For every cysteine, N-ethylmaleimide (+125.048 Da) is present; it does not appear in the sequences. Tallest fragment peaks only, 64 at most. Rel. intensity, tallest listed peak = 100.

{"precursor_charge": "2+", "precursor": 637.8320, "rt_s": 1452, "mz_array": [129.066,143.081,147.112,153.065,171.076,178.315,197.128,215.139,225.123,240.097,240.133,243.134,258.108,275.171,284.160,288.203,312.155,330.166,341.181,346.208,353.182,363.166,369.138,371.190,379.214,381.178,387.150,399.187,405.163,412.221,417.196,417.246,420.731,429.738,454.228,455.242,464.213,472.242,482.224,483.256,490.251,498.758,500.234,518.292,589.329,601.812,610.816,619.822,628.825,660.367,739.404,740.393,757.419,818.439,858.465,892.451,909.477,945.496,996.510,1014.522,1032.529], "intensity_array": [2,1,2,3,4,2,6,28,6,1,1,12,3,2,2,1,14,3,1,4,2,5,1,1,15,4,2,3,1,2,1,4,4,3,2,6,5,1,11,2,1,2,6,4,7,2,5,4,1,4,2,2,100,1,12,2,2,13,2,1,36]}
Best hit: ELSSTPAATAAQK
Estimated confidence: very strong
Other candidates: none
Modified residues: none; Formula: C53H91N15O21; Precursor error: -1.5 ppm; Bonds covered: 11 of 12; Precursor neutral mass: 1273.649 Da; Order not fixed by the main ion series: E1-L2
Peaks accounted for:
  757.419 y8
  1032.529 y11
  215.139 a2
  379.214 y8^2
  312.155 b3-18
  945.496 y10
  858.465 y9
  243.134 b2
  589.329 y6
  500.234 b5-18
  225.123 b2-18
  660.367 y7
  518.292 y5
  417.246 y4
  346.208 y3
  420.731 y9-18^2
  399.187 b4-18
  330.166 b3
  429.738 y9^2
  483.256 int(PAATAA)
  412.221 int(PAATA)
  739.404 y8-18
  740.393 y8-17
  147.112 y1
  275.171 y2
  240.133 int(PAA)
  1014.522 y11-18
  143.081 int(AA)
  628.825 precursor-18^2
  417.196 b4
  341.181 int(TPAA)

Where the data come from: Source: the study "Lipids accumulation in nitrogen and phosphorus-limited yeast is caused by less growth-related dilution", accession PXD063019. The study's record names Yarrowia lipolytica and Rhodotorula toruloides. Protease used: trypsin. MS2 fragmentation method: HCD.